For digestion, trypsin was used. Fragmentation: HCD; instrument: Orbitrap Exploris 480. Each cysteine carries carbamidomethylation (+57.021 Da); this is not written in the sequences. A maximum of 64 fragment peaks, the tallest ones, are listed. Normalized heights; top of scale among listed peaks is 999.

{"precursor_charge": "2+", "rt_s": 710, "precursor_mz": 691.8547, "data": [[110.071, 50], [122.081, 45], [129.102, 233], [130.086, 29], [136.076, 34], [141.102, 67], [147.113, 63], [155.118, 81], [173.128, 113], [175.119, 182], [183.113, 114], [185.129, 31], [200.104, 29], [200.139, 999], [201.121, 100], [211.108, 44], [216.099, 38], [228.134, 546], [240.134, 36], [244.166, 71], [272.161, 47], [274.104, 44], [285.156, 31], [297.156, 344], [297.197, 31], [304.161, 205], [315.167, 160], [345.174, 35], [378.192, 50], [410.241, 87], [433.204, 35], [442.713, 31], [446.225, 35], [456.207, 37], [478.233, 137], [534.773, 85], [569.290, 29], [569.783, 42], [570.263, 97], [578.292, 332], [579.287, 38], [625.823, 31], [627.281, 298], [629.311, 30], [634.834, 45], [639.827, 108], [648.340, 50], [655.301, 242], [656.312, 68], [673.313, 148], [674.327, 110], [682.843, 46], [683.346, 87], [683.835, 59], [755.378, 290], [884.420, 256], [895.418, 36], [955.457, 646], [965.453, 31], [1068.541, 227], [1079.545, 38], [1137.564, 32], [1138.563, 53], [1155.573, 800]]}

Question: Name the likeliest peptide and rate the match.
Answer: NISIAEKGHEER
Estimated confidence: almost certain, 99%
Alternatives: none found

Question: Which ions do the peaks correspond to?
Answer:
110.071	Imm-H
173.128	int. IS-CO
175.119	y1
183.113	int. IS-H2O
185.129	int. IA
200.139	a2
201.121	int. IS
211.108	b2-NH3
228.134	b2
272.161	int. SIA
297.156	b3-H2O
304.161	y2
315.167	b3
378.192	y6 2+
410.241	b4-H2O
433.204	y3
442.713	y7 2+
478.233	y8 2+
534.773	y9 2+
569.290	y10-H2O 2+
569.783	y10-NH3 2+
570.263	y4
578.292	y10 2+
625.823	y11-H2O 2+
627.281	y5
634.834	y11 2+
682.843	parent-H2O 2+
683.346	parent-NH3 2+
755.378	y6
884.420	y7
955.457	y8
1068.541	y9
1079.545	b10
1137.564	y10-H2O
1155.573	y10

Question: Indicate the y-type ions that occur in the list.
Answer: y1, y2, y3, y4, y5, y6, y7, y8, y9, y10 and y11.

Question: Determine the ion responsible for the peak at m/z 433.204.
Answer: At m/z 433.204: y3, corresponding to the last 3 residues (EER), charge 1+.

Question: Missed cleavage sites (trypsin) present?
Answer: Missed sites: 1, after K7.

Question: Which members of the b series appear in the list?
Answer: b2, b3 and b10.